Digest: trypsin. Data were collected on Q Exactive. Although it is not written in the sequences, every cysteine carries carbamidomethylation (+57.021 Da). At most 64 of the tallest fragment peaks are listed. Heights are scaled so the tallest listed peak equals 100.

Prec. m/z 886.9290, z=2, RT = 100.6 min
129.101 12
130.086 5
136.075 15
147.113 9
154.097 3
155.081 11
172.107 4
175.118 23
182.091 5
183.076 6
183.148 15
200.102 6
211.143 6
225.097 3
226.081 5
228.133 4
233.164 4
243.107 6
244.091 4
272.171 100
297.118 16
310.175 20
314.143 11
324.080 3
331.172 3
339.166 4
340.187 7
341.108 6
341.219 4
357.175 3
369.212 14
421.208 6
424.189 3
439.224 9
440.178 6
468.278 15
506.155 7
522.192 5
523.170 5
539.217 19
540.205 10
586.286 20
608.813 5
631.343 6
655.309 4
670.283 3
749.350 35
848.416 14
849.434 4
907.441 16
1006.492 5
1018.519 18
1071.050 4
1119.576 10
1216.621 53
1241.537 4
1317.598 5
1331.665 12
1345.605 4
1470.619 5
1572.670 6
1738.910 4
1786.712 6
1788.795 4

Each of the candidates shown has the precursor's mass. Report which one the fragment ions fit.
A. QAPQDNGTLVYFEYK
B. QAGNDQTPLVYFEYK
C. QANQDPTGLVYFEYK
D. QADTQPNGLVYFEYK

Pick C, QANQDPTGLVYFEYK.

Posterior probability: 99%
Labelled peaks: {"y1": 147.113, "y2": 310.175, "y3": 439.224, "y4": 586.286, "y5": 749.350, "y6": 848.416, "y8": 1018.519, "y9": 1119.576, "y10": 1216.621, "y10^2+": 608.813, "b2": 200.102, "b3": 314.143, "y1-18": 129.101, "y1-17": 130.086, "y3-18": 421.208, "b2-18": 182.091, "b2-17": 183.076, "b3-17": 297.118, "b4-18": 424.189, "b5-18": 539.217, "b5-17": 540.205, "b10-18": 1006.492, "b12-17": 1317.598, "a2": 172.107, "int NQ": 243.107, "int QD": 244.091, "int PTGL": 369.212, "int YFE": 440.178, "int PTGLV": 468.278, "int PTGLVY": 631.343, "immonium Y": 136.075}